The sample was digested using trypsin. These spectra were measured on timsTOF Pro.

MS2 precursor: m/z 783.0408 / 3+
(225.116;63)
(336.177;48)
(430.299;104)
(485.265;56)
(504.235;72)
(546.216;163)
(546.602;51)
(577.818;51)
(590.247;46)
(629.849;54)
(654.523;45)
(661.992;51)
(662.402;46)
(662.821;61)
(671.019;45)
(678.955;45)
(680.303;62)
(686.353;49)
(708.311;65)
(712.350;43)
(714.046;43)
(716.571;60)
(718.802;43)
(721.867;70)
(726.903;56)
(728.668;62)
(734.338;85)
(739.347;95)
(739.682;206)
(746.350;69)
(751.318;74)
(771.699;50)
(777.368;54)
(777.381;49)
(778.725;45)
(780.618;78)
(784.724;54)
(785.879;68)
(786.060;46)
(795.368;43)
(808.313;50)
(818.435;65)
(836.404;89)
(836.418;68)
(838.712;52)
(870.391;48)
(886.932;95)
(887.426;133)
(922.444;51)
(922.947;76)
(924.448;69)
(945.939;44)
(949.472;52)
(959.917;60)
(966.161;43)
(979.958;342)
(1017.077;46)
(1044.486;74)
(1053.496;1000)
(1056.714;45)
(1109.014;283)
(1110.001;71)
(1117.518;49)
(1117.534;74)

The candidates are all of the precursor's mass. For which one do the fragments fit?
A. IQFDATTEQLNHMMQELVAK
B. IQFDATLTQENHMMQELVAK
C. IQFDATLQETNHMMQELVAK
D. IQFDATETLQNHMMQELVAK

The peptide is IQFDATTEQLNHMMQELVAK (A). Tally of matched b and y ions: 12 for A, 10 for B, 10 for C and 10 for D.

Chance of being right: 99%
Explained peaks: 430.30: y4+, 504.24: b4+, 712.35: y12-H2O++, 777.38: b7+, 785.88: y13++, 818.44: y7+, 836.42: y14++, 886.93: y15++, 887.43: y15++ M+1, 922.44: y16++, 922.95: y16++ M+1, 949.47: y8+, 979.96: y17++, 1044.49: y18-H2O++, 1053.50: y18++, 1109.01: y19-NH3++, 1117.53: y19++